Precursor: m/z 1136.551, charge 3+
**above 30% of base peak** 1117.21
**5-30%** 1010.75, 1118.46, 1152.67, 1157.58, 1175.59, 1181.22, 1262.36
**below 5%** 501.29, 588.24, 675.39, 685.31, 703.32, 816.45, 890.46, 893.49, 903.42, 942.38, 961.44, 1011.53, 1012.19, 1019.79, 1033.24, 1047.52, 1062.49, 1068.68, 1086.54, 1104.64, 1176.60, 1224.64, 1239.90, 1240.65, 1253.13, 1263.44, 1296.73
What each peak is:
  893.49 y_17++
  1068.68 y_21++
  1117.21 y_22++ +P
  1152.67 y_23++ +A
  1181.22 y_24++ +G
  1224.64 y_25++ +S
  1253.13 y_26++ +G
  1296.73 y_27++ +S
  501.29 b_6
  703.32 b_8 +SD
  816.45 b_9 +L
  903.42 b_10 +S
  1047.52 b_12 +GS
  1175.59 b_14 +GA
  942.38 b_11-H2O
  1086.54 b_13-H2O
  1176.60 b_14 M+1
Best hit: (ac)-ATASGASDLSGSGAPPPGVGAQAAAAAEEEEREVVR
Reliability: 0.90
Mods: acetylation on the N-terminus
Elemental formula: C140H227N43O56
Calculated monoisotopic mass: 3406.6237 Da
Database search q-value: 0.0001
Species: Homo sapiens
Precursor neutral mass: 3406.631 Da

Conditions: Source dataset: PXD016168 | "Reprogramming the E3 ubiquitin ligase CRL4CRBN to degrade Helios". Taxon: Homo sapiens. Experimental condition: run type: fraction series; strain: Jurkat; material: cells; health: T-cell acute lymphoblastic leukemia cell line; time: 4 hours; tmt channels: vehicle (DMSO) x3, ALV1 1 µM, ALV2 1 µM; fraction: 21. Digested with trypsin. Peptides were fragmented with CID and the spectra were recorded on Orbitrap Fusion Lumos. The fragment scans are low resolution (about ±0.5 m/z).